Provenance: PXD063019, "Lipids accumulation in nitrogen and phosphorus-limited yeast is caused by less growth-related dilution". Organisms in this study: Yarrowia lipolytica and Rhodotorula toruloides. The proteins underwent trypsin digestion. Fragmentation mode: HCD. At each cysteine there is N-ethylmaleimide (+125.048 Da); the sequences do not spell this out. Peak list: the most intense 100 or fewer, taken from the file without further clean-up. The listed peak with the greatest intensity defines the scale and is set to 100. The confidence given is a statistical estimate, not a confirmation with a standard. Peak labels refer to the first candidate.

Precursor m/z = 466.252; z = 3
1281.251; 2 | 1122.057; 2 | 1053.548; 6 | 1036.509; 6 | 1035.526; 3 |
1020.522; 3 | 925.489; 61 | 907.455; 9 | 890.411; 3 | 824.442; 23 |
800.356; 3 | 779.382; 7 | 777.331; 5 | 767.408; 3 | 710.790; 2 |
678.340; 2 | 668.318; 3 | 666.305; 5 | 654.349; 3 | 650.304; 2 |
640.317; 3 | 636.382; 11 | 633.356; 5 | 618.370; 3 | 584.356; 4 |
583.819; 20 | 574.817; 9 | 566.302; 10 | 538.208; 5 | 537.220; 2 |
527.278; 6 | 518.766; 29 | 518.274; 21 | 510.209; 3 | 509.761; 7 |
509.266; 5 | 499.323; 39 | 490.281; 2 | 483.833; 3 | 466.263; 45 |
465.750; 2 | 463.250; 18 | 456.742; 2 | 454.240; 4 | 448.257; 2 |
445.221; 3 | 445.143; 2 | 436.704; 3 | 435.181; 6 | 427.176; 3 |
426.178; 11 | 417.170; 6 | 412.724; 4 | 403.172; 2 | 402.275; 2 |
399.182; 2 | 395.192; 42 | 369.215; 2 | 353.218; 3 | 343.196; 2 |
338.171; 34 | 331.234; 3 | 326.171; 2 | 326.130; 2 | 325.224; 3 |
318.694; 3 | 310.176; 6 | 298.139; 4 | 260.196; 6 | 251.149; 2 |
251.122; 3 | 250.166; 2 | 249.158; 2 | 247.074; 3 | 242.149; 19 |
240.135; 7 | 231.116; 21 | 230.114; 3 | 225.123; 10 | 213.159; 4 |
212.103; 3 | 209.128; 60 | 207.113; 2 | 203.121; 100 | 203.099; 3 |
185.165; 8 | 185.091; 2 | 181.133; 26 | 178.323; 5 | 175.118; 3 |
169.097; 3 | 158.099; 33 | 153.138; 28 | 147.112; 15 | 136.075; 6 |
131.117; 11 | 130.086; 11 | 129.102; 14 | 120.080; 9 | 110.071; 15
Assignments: [(147.112, "y_1+ +K"), (260.196, "y_2+ +L"), (331.234, "y_3+ +A"), (402.275, "y_4+ +A"), (499.323, "y_5+ +P"), (250.166, "y_5++"), (636.382, "y_6+ +H"), (318.694, "y_6++"), (824.442, "y_8+ +GM"), (412.724, "y_8++"), (925.489, "y_9+ +T"), (463.250, "y_9++"), (1053.548, "y_10+ +Q"), (527.278, "y_10++"), (583.819, "y_11++ +L"), (633.356, "y_12++ +V"), (231.116, "b_2+ +MV"), (129.102, "y_1-H2O+"), (130.086, "y_1-NH3+"), (518.274, "y_10-H2O++"), (518.766, "y_10-NH3++"), (574.817, "y_11-H2O++"), (203.121, "a_2+"), (169.097, "int PA"), (185.165, "int VL-CO"), (212.103, "int QT-H2O"), (213.159, "int VL"), (230.114, "int QT"), (240.135, "int PAA"), (242.149, "int LQ"), (326.130, "int GMH"), (343.196, "int LQT"), (353.218, "int PAAL"), (427.176, "int TGMH"), (110.071, "imm. H")]
Best hit: MVLQTGMHPAALK
Conf.: 0.99
Other candidates: none close
Bonds covered: 11 of 12; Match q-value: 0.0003